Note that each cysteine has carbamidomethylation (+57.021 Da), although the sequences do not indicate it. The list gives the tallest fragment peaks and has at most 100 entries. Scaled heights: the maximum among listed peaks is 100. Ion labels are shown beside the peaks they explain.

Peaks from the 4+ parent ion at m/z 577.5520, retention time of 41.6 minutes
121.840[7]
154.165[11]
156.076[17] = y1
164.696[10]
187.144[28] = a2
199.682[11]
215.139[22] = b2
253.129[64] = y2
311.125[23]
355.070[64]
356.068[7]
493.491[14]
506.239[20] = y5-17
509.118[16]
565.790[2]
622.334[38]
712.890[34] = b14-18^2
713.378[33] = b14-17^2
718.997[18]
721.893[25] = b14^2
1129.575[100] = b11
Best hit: TIAEIAHQHGAIISVDGAQAAPH, 60%

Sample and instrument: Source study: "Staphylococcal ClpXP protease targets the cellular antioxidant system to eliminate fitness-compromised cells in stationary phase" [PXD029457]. This one is from Staphylococcus aureus. Digest: trypsin. The mass spectrometer was Orbitrap Fusion Lumos.